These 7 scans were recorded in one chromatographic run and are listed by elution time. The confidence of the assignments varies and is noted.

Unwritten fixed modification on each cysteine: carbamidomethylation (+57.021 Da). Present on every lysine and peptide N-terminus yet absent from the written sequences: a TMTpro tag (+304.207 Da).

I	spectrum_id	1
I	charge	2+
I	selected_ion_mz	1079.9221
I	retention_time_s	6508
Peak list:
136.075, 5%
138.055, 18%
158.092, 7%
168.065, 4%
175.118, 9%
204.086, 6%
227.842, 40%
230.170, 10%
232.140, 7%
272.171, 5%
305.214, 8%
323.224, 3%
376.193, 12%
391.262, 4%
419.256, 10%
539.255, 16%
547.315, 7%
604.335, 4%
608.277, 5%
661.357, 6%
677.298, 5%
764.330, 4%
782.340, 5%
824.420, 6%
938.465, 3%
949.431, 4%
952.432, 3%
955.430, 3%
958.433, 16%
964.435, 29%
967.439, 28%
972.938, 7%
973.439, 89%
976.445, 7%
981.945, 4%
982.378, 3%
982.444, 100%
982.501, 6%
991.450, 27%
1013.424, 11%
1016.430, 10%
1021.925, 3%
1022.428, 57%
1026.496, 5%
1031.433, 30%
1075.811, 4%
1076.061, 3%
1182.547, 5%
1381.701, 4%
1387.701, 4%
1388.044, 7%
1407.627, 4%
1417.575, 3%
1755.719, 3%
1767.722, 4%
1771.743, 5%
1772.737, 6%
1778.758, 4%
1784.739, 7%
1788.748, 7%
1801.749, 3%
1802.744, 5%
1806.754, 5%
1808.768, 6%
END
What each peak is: 175.12 (y1 +R) | 232.14 (y2 +G) | 376.19 (y4 +GS) | 539.26 (y5 +Y) | 419.26 (b1 +N) | 547.32 (b2 +Q) | 604.34 (b3 +G) | 661.36 (b4 +G) | 824.42 (b5 +Y) | 938.47 (b7 +GG) | 158.09 (y1-NH3) | 608.28 (y6-H3PO4) | 782.34 (y8-H3PO4) | 391.26 (a1) | 136.08 (immonium Y) | 305.21 (intact tag)
Suggested sequence: NQGGYGGS[Phospho]SSSSS[Phospho]YGSGR - 30%; else NQGGYGGSSS[Phospho]SSS[Phospho]YGSGR - 25%; else NQGGYGGSS[Phospho]SSSS[Phospho]YGSGR - 25%; else another sequence or form - 20%
The site of the modification is ambiguous.

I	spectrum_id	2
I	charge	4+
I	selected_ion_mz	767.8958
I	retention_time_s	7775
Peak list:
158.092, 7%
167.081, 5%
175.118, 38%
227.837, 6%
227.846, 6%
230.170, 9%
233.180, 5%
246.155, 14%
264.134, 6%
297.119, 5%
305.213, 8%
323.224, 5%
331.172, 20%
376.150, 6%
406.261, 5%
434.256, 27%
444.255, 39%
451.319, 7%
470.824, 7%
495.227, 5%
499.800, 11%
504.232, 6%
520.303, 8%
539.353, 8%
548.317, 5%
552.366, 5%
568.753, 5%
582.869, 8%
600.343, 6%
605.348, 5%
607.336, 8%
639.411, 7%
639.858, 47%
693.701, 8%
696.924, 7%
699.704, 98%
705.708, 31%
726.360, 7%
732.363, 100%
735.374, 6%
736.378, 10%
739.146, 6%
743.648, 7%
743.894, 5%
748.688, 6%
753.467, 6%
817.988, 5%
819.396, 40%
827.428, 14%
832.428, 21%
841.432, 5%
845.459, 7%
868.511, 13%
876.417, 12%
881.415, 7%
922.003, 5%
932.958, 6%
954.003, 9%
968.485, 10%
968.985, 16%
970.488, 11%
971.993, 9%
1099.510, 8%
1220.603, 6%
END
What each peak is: 451.32 (y1 +K) | 470.82 (y3^2 +GK) | 539.35 (y4^2 +H) | 582.87 (y5^2 +S) | 639.41 (y6^2 +L) | 696.92 (y7^2 +D) | 753.47 (y8^2 +L) | 817.99 (y9^2 +E) | 868.51 (y10^2 +T) | 520.30 (b2 +SQ) | 607.34 (b3 +S) | 736.38 (b4 +E) | 305.21 (intact tag)
Suggested sequence: SQSES[Phospho]SDEVTELDLSHGKK - 50%; else SQSESS[Phospho]DEVTELDLSHGKK - 35%
The site of the modification is ambiguous.
Species: Homo sapiens

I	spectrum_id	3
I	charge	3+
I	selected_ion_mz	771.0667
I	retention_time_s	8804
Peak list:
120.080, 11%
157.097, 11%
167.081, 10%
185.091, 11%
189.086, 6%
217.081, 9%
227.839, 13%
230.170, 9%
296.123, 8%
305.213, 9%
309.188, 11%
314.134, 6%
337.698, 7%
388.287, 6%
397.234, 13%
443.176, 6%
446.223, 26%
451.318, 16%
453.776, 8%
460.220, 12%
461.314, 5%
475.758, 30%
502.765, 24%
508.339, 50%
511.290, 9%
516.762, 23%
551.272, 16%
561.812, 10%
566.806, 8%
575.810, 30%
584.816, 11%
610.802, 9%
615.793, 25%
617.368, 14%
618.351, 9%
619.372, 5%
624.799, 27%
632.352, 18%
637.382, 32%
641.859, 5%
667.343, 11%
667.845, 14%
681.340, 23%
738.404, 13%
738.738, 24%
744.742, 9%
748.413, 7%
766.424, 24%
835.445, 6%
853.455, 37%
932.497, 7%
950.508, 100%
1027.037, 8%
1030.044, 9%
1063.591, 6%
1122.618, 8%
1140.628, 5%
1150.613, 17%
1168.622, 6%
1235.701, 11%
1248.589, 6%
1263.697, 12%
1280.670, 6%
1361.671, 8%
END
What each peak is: 451.32 (y1 +K) | 508.34 (y2 +G) | 637.38 (y3 +E) | 766.42 (y4 +E) | 853.46 (y5 +S) | 950.51 (y6 +P) | 475.76 (y6^2) | 1063.59 (y7 +L) | 461.31 (b1 +R) | 460.22 (b5^2) | 516.76 (b6^2 +I) | 1248.59 (b8 +SE) | 624.80 (b8^2) | 1361.67 (b9 +L) | 681.34 (b9^2) | 619.37 (y3-H2O) | 748.41 (y4-H2O) | 835.45 (y5-H2O) | 932.50 (y6-H2O) | 617.37 (b3-H3PO4) | 309.19 (b3-H3PO4^2) | 337.70 (b4-H3PO4^2) | 511.29 (b7-H3PO4^2) | 551.27 (b7-H2O^2) | 1150.61 (b8-H3PO4) | 575.81 (b8-H3PO4^2) | 615.79 (b8-H2O^2) | 1263.70 (b9-H3PO4) | 632.35 (b9-H3PO4^2) | 738.40 (p-H3PO4^3) | 157.10 (PS-CO internal) | 167.08 (PS-H2O internal) | 185.09 (PS internal) | 189.09 (SE-CO internal) | 217.08 (SE internal) | 296.12 (PSE-H2O internal) | 314.13 (PSE internal) | 443.18 (PSEE internal) | 120.08 (immonium F) | 305.21 (intact tag) | 738.74 (p-H3PO4^3 13C)
Suggested sequence: RSS[Phospho]GFISELPSEEGK - 65%; else RS[Phospho]SGFISELPSEEGK - 35%
The site of the modification is ambiguous.
Species: Homo sapiens

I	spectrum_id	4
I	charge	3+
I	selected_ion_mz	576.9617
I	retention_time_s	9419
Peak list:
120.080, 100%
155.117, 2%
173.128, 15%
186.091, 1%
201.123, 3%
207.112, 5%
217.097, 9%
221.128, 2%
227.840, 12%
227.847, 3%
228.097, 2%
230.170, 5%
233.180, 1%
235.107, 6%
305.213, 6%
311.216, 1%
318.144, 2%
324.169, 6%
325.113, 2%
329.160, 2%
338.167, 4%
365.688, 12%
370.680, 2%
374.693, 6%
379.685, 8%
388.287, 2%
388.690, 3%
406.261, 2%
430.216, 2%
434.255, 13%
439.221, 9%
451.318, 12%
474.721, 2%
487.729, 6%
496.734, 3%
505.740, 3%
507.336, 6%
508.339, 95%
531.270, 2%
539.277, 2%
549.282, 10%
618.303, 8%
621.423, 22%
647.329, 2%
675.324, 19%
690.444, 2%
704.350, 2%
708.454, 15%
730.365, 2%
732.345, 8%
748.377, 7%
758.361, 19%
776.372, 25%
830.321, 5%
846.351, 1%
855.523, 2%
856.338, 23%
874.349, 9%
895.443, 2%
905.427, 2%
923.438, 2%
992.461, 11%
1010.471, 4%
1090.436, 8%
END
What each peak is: 451.32 (y1 +K) | 508.34 (y2 +G) | 621.42 (y3 +L) | 311.22 (y3^2) | 708.45 (y4 +S) | 855.52 (y5 +F) | 434.26 (b1 +E) | 549.28 (b2 +D) | 874.35 (b5 +S[Phospho]GT) | 690.44 (y4-H2O) | 531.27 (b2-H2O) | 618.30 (b3-H3PO4) | 675.32 (b4-H3PO4) | 776.37 (b5-H3PO4) | 856.34 (b5-H2O) | 923.44 (b6-H3PO4) | 1010.47 (b7-H3PO4) | 1090.44 (b7-H2O) | 406.26 (a1) | 846.35 (a5) | 173.13 (SL-CO internal) | 201.12 (SL internal) | 207.11 (FS-CO internal) | 217.10 (FS-H2O internal) | 235.11 (FS internal) | 120.08 (immonium F) | 305.21 (intact tag)
Suggested sequence: EDS[Phospho]GTFSLGK - 99%
Calculated mass: 1727.8628 Da
Species: Homo sapiens
Order not shown by the fragments: S3-T5

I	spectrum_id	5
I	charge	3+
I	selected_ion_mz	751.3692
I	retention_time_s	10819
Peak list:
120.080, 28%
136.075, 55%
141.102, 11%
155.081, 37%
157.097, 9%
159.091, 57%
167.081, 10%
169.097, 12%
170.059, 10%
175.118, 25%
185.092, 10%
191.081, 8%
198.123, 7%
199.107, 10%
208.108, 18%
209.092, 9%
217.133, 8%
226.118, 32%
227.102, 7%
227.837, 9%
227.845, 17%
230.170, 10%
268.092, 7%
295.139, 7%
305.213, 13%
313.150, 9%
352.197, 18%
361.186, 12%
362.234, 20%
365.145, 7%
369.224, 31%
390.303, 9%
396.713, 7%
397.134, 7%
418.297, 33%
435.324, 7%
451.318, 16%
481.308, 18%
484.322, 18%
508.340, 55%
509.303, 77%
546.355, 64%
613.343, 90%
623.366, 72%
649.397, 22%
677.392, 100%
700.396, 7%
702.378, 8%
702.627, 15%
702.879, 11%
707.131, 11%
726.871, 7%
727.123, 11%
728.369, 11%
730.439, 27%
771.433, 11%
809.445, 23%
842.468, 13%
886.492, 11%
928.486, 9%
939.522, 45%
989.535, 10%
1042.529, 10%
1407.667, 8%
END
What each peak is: 175.12 (y1 +R) | 369.22 (y3 +PP) | 613.34 (y5 +PF) | 728.37 (y6 +D) | 928.49 (y8 +SL) | 1042.53 (y9 +N) | 418.30 (b1 +L) | 546.36 (b2 +Q) | 730.44 (b4 +PS) | 352.20 (y3-NH3) | 886.49 (b6-H3PO4) | 390.30 (a1) | 295.14 (QPS-H2O internal) | 313.15 (QPS internal) | 120.08 (immonium F) | 305.21 (intact tag)
Suggested sequence: LQPSSS[Phospho]PENSLDPFPPR - 65%; else LQPSS[Phospho]SPENSLDPFPPR - 35%
The site of the modification is ambiguous.
Species: Homo sapiens

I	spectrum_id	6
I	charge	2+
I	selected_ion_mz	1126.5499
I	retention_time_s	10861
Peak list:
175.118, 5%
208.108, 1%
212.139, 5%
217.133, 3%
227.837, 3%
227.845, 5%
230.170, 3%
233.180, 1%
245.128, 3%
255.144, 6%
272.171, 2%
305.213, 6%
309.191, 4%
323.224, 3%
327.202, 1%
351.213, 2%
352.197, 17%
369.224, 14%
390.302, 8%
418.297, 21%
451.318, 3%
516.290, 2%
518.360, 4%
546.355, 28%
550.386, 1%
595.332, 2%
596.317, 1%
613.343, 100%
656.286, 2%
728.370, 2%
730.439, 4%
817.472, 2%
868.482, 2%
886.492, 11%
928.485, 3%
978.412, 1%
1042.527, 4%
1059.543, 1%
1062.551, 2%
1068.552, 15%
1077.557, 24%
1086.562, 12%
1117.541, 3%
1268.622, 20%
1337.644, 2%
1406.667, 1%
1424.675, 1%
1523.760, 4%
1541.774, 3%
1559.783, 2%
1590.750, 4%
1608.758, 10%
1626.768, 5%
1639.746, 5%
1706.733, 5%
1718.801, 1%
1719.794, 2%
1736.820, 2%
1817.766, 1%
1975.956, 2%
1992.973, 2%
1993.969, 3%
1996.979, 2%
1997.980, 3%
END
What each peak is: 175.12 (y1 +R) | 272.17 (y2 +P) | 369.22 (y3 +P) | 516.29 (y4 +F) | 613.34 (y5 +P) | 728.37 (y6 +D) | 928.49 (y8 +SL) | 1042.53 (y9 +N) | 1268.62 (y11 +PE) | 1706.73 (y15) | 418.30 (b1 +L) | 546.36 (b2 +Q) | 730.44 (b4 +PS) | 817.47 (b5 +S) | 1639.75 (b12) | 255.14 (y2-NH3) | 351.21 (y3-H2O) | 352.20 (y3-NH3) | 596.32 (y5-NH3) | 1337.64 (y12-H3PO4) | 1424.68 (y13-H3PO4) | 1608.76 (y15-H3PO4) | 1817.77 (y16-NH3) | 886.49 (b6-H3PO4) | 1541.77 (b12-H3PO4) | 1718.80 (b13-H2O) | 390.30 (a1) | 518.36 (a2) | 1077.56 (p-H3PO4^2) | 1117.54 (p-H2O^2) | 217.13 (PF-CO internal) | 245.13 (PF internal) | 656.29 (PENSLD internal) | 305.21 (intact tag) | 1719.79 (b13-H2O 13C)
Suggested sequence: LQPSSS[Phospho]PENSLDPFPPR - 99%
Calculated mass: 2251.0847 Da
Species: Homo sapiens
Order not shown by the fragments: P3-S4, P7-E8, S10-L11

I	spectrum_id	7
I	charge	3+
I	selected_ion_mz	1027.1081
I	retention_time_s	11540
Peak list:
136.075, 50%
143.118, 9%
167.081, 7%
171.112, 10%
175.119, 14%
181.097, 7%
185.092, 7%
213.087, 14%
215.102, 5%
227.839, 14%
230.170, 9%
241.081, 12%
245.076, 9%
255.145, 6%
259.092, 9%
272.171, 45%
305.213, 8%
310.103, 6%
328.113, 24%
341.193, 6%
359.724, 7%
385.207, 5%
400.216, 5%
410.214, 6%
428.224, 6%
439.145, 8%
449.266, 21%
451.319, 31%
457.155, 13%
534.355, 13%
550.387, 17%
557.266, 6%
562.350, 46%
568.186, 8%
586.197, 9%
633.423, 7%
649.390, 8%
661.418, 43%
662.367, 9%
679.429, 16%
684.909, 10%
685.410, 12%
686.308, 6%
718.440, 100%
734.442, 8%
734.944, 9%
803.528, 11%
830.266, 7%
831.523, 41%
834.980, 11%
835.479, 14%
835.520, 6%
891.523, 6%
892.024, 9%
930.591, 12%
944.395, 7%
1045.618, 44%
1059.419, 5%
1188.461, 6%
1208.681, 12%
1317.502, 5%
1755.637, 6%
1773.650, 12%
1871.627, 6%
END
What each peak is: 175.12 (y1 +R) | 272.17 (y2 +P) | 1871.63 (y15) | 449.27 (b2 +GS) | 562.35 (b3 +L) | 661.42 (b4 +V) | 718.44 (b5 +G) | 831.52 (b6 +L) | 930.59 (b7 +V) | 1045.62 (b8 +D) | 1208.68 (b9 +Y) | 255.15 (y2-NH3) | 341.19 (y3-H3PO4) | 428.22 (y4-H3PO4) | 557.27 (y5-H3PO4) | 686.31 (y6-H3PO4) | 944.40 (y8-H3PO4) | 1059.42 (y9-H3PO4) | 1188.46 (y10-H3PO4) | 1317.50 (y11-H3PO4) | 1773.65 (y15-H3PO4) | 534.36 (a3) | 633.42 (a4) | 803.53 (a6) | 143.12 (GL-CO internal) | 171.11 (GL internal) | 185.09 (PD-CO internal) | 213.09 (PD internal) | 215.10 (VD internal) | 241.08 (EE-H2O internal) | 245.08 (DE internal) | 259.09 (EE internal) | 328.11 (PDD internal) | 385.21 (GLVD internal) | 457.16 (PDDE internal) | 586.20 (PDDEE internal) | 136.08 (immonium Y) | 305.21 (intact tag)
Suggested sequence: GSLVGLVDYPDDEEEDEEEESS[Phospho]PR - 95%
Calculated mass: 3078.3039 Da
Species: Homo sapiens
Order not shown by the fragments: G1-S2, P10-S22

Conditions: The sample analysed here came from Homo sapiens. Experimental condition: method: TMTpro 18-plex, Orbitrap HCD MS2. Digestion: trypsin. Peptides were fragmented with HCD.